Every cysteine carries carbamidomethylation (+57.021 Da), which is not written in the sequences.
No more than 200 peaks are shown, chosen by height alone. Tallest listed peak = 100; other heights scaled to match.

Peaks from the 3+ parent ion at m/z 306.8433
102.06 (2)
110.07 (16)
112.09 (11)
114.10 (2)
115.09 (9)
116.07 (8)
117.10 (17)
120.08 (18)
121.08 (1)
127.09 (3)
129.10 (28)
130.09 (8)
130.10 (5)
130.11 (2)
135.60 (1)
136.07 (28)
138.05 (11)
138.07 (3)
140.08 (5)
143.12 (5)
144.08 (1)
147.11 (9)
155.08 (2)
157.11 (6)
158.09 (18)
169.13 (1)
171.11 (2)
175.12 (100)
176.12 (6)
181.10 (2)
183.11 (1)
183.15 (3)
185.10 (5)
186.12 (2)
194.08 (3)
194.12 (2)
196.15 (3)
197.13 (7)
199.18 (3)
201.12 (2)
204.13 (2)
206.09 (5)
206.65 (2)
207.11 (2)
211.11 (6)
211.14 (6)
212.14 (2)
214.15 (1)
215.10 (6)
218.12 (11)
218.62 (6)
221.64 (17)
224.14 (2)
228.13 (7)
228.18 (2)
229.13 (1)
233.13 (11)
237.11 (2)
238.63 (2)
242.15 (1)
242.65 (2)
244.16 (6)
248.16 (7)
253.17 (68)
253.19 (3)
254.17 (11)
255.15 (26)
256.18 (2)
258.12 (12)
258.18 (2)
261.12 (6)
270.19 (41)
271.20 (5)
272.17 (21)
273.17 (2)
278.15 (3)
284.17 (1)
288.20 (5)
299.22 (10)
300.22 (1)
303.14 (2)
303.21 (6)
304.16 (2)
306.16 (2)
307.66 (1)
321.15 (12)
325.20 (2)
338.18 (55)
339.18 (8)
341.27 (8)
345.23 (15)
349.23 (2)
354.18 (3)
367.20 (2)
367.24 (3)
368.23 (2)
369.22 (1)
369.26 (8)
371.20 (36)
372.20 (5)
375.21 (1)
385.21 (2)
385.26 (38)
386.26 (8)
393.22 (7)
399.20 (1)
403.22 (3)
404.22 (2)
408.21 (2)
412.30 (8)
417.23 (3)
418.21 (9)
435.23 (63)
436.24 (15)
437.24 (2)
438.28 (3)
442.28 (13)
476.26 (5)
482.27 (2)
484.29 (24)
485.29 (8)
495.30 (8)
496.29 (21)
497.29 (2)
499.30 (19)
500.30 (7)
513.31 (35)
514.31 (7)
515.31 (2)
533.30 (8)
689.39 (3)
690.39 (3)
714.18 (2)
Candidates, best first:
- LRVDPYR - very strong
Elemental formula: C41H67N13O11
Calculated mass: 917.5083 Da
Matched intensity: 50%
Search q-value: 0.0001
Protein match: Small ribosomal subunit protein uS5m (mrps5, Q1K548)
Organism: Neurospora crassa
Stretches of unproven order: none
Peaks accounted for:
112.09: Imm-R-NH3
127.09: b2-NH3++
135.60: b2++
136.07: Imm-Y
157.11: y1-H2O
158.09: y1-NH3
175.12: y1
176.12: y1 isotope
215.10: int VD
218.12: y3++
218.62: y3++ isotope
228.18: int RV-CO
233.13: int PY-CO
242.65: b4++
253.17: b2-NH3
254.17: b2-NH3 isotope
256.18: int RV
261.12: int PY
270.19: b2
271.20: b2 isotope
321.15: y2-NH3
338.18: y2
339.18: y2 isotope
341.27: a3
369.26: b3
371.20: int RVD
372.20: int RVD isotope
403.22: y6++
417.23: y3-H2O
418.21: y3-NH3
435.23: y3
436.24: y3 isotope
437.24: y3 2nd isotope
484.29: b4
485.29: b4 isotope

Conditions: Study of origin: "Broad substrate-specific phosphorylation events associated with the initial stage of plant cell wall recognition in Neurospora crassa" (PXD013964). Sample source (organism): Neurospora crassa. Enzyme used for proteolysis: trypsin. Recorded on Q Exactive.